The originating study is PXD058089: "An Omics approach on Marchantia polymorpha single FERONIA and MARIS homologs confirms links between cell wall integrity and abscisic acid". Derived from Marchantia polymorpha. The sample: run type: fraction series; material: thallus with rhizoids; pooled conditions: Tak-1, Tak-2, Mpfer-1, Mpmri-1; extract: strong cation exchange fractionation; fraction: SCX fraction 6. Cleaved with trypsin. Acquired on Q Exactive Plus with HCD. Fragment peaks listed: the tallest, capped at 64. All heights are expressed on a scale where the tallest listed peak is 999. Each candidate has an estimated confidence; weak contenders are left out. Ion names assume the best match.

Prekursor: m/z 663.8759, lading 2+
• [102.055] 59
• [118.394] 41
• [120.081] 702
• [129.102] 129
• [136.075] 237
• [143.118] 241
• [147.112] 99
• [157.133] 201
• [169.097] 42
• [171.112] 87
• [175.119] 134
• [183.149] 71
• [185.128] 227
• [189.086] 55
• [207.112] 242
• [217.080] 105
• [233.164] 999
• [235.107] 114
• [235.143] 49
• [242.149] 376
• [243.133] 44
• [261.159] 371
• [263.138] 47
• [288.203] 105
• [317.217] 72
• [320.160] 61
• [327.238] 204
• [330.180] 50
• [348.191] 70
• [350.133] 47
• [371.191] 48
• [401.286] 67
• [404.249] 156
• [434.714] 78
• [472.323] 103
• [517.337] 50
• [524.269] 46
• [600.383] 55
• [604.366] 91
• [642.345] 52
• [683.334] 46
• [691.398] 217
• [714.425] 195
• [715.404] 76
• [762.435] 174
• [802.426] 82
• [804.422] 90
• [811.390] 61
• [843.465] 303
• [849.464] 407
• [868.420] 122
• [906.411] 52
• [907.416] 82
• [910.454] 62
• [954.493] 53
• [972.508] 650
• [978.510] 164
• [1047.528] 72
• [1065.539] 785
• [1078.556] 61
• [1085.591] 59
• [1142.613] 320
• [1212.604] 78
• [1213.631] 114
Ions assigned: {"102.055": "imm(E)", "157.133": "a2", "175.119": "y1", "185.128": "b2", "242.149": "b3", "288.203": "y2", "371.191": "int. AGIE", "401.286": "y3", "472.323": "y4", "600.383": "y5", "714.425": "y6", "843.465": "y7", "954.493": "y8-H2O", "972.508": "y8", "1085.591": "y9", "1142.613": "y10"}
Likeliest peptide: LAGIEENQALLR
P(correct): 99%
Formula: C57H99N17O19
Precursor mass error: +5.2 ppm
Intensity explained: 29%
Bond coverage: 10 of 11
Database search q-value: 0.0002
Residues whose order the peaks leave open: L1-A2
Probable second peptide in the scan: LFSESASSISGLK/2 at m/z 663.35, with y1 147.112, b2 261.159, y3 317.217, b3 348.191, y4 404.249, y5 517.337, y6 604.366, y7 691.398, y8 762.435, y9 849.464, y10 978.510, y11 1065.539, y12 1212.604